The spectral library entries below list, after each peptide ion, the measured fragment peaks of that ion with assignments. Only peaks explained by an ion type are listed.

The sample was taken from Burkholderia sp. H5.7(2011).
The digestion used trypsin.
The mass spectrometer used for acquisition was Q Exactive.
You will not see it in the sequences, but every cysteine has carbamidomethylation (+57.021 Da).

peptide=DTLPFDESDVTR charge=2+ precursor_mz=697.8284
120.081 7 immonium F
175.119 9 y1
189.087 11 a2
199.072 19 b2-H2O
217.082 23 b2
217.134 30 int(PF-CO)
245.129 13 int(PF)
276.167 4 y2
312.156 19 b3-H2O
360.156 10 int(PFD)
375.235 13 y3
489.197 4 int(PFDE)
490.265 4 y4
524.240 4 y9-H2O++
533.246 55 y9++
577.295 15 y5
589.786 4 y10++
688.329 2 y6-H2O
691.258 3 int(PFDESD)
706.337 23 y6
821.365 49 y7
968.434 38 y8
1047.483 2 y9-H2O
1048.465 3 y9-NH3
1065.487 100 y9
1178.577 2 y10
Chance of being right: 99%

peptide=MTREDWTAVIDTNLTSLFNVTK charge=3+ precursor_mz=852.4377
216.098 11 int(TN)
217.083 8 int(DT)
229.117 8 int(ID)
248.161 29 y2
444.208 9 int(IDTN)
461.275 30 y4
487.216 8 b8-H2O++
496.219 13 b8++
608.342 28 y5
721.420 8 y6
808.459 48 y7
909.501 100 y8
920.390 12 b7
991.429 93 b8
1022.586 22 y9
1062.502 26 a9
1090.499 100 b9
1136.632 11 y10
1203.573 25 b10
1318.619 27 b11
1352.697 14 y12
Chance of being right: 99%

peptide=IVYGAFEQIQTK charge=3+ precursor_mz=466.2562
101.071 17 immonium Q
102.055 24 immonium E
120.081 100 immonium F
129.102 38 y1-H2O
130.087 6 y1-NH3
136.076 31 immonium Y
147.112 16 y1
185.165 43 a2
213.160 16 b2
221.092 18 int(YG)
242.150 6 int(QI)
248.160 20 y2
292.128 19 int(YGA)
359.192 13 y3-NH3
376.218 15 b3
391.197 12 int(VYGA)
489.305 23 y4
504.278 12 b5
600.335 14 y5-NH3
617.358 13 y5
746.396 13 y6
Chance of being right: 99%

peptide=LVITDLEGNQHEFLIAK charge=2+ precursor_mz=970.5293
147.113 17 y1
185.164 81 a2
213.159 100 b2
215.138 16 int(IT)
218.149 75 y2
312.154 13 int(ITD-H2O)
326.242 17 b3
330.165 20 int(ITD)
331.233 37 y3
542.320 20 b5
864.449 15 y15++
1156.598 54 y10
1513.762 20 y13
1614.798 21 y14
Chance of being right: 99%